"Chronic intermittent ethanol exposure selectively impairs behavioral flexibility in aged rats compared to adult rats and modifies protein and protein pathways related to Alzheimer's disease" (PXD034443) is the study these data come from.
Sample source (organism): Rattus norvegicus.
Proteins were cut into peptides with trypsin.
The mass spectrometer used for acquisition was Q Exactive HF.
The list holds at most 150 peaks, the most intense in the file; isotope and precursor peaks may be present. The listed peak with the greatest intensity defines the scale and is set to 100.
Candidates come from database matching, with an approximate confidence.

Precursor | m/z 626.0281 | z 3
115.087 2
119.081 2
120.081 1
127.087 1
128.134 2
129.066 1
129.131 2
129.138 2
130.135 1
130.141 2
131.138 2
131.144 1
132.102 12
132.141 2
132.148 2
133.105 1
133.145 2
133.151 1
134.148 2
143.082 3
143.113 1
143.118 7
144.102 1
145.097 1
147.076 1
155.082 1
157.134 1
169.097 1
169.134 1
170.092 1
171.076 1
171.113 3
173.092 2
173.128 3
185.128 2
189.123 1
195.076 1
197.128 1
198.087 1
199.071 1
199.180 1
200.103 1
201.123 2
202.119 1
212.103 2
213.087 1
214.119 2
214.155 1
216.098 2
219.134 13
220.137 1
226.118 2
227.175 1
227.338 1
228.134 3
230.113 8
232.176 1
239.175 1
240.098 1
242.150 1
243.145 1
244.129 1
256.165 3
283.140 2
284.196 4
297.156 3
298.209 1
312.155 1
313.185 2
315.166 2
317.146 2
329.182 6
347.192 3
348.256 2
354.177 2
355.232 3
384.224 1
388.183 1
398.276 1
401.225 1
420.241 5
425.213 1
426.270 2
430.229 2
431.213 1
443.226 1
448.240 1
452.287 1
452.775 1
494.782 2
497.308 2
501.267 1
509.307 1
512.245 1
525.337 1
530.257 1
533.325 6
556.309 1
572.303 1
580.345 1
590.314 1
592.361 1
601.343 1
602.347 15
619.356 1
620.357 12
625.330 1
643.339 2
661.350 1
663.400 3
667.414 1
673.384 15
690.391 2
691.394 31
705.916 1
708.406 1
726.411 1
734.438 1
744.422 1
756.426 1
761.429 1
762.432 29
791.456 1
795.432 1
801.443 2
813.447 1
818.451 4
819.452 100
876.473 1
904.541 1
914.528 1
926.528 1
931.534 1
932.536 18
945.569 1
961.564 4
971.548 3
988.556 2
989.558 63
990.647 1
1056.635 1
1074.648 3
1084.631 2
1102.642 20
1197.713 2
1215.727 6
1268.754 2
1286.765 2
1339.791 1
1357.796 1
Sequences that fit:
1. [+304.2071]-DLSAAGIGLLAAATQSL	confident
Elemental formula: C76[13C]7H143N19[15N]2O27 | Theoretical neutral mass: 1875.0638 Da | Precursor error: -0.7 ppm | Explained intensity: 87% | Precursor neutral mass: 1875.062 Da | Termini: one end was not made by the enzyme | Residues the ladder does not order: S16-L17
Explained peaks:
219.134 → y2
347.192 → y3
448.240 → y4
590.314 → y6
661.350 → y7
420.241 → b1
533.325 → b2
620.357 → b3
691.394 → b4
762.432 → b5
819.452 → b6
932.536 → b7
989.558 → b8
1102.642 → b9
1215.727 → b10
1286.765 → b11
1357.796 → b12
201.123 → y2-H2O
329.182 → y3-H2O
430.229 → y4-H2O
431.213 → y4-NH3
501.267 → y5-H2O
572.303 → y6-H2O
643.339 → y7-H2O
756.426 → y8-H2O
926.528 → y10-H2O
602.347 → b3-H2O
673.384 → b4-H2O
744.422 → b5-H2O
801.443 → b6-H2O
914.528 → b7-H2O
971.548 → b8-H2O
1084.631 → b9-H2O
1197.713 → b10-H2O
1268.754 → b11-H2O
1339.791 → b12-H2O
592.361 → a3
663.400 → a4
734.438 → a5
791.456 → a6
904.541 → a7
961.564 → a8
1074.648 → a9
115.087 → internal AA-CO
129.066 → internal AG
143.082 → internal AA
143.118 → internal GI-CO
145.097 → internal AT-CO
155.082 → internal AT-H2O
157.134 → internal LA-CO
171.113 → internal GI
173.092 → internal AT
185.128 → internal LA
198.087 → internal QS-H2O
199.180 → internal LL-CO
200.103 → internal AAG
202.119 → internal TQ-CO
212.103 → internal TQ-H2O
214.119 → internal AAA
216.098 → internal QS
226.118 → internal AAT-H2O
227.175 → internal LL
228.134 → internal GIG
230.113 → internal TQ
242.150 → internal AGI
244.129 → internal AAT
256.165 → internal LAA
284.196 → internal IGL
313.185 → internal AAGI
315.166 → internal AAAT
317.146 → internal TQS
355.232 → internal GLLA
388.183 → internal ATQS
128.134 → reporter
129.131 → reporter
129.138 → reporter
130.135 → reporter
130.141 → reporter
131.138 → reporter
131.144 → reporter
132.141 → reporter
132.148 → reporter
133.145 → reporter
133.151 → reporter
134.148 → reporter
220.137 → y2 M+1